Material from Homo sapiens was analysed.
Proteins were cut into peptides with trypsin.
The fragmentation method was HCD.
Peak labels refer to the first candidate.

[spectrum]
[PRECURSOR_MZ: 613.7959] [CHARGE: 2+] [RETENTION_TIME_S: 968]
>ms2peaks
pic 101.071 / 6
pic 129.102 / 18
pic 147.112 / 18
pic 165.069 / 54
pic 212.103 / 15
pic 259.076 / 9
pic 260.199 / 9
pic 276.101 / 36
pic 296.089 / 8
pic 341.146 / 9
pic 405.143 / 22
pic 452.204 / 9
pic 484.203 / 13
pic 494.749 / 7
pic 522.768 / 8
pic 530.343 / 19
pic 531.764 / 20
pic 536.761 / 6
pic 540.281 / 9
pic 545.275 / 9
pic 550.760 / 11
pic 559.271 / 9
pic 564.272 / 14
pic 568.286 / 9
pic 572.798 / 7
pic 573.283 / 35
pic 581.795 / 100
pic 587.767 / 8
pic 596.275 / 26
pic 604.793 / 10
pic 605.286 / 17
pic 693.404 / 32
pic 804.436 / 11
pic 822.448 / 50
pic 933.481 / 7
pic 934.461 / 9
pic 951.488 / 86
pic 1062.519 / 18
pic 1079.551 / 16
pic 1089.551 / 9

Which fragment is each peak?
147.112 y1 +K; 260.199 y2 +I; 530.343 y4 +NR; 693.404 y5 +Y; 822.448 y6 +E; 951.488 y7 +E; 1079.551 y8 +Q; 540.281 y8++; 276.101 b2 +M(+15.99)Q; 405.143 b3 +E; 484.203 b7++; 129.102 y1-H2O; 804.436 y6-H2O; 933.481 y7-H2O; 934.461 y7-NH3; 1062.519 y8-NH3; 531.764 y8-NH3++; 212.103 b2-CH4SO; 259.076 b2-NH3; 341.146 b3-CH4SO; 581.795 parent-CH4SO++; 604.793 parent-H2O++; 605.286 parent-NH3++; 101.071 immonium Q

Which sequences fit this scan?
1. M(+15.99)QEEYNRIK: 99%